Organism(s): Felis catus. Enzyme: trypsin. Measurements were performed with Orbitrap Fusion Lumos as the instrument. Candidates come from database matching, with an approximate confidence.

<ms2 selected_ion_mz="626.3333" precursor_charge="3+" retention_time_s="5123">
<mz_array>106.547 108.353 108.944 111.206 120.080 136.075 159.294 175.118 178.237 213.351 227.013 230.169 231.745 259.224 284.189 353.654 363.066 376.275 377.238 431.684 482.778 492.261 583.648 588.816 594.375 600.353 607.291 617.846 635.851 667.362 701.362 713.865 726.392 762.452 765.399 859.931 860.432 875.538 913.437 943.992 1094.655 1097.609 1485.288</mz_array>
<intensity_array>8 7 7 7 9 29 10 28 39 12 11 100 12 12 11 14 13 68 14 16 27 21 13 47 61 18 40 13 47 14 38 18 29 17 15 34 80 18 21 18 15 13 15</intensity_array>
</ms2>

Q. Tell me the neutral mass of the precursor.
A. (m/z − 1.00728) × 3 = 1875.978 Da.

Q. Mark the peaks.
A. 175.118 (y1 +R); 701.362 (y5); 913.437 (y7 +PD); 635.851 (y8++ +K(+229.16)); 377.238 (b1 +(+229.16)-F); 492.261 (b2 +D); 607.291 (b3 +D); 482.778 (b4++ +K(+229.16)); 588.816 (b6++ +PD); 713.865 (b8++ +YS); 120.080 (imm(F)); 136.075 (imm(Y)); 230.169 (whole tag)

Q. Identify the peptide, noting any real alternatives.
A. (+229.16)-FDDK(+229.16)PDYSYLR [0.99]

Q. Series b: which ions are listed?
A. b1, b2, b3, b4, b6 and b8.

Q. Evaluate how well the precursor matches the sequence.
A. With a calculated m/z of 626.3330, the error comes to +0.4 ppm.

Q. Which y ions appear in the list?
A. y1, y5, y7 and y8.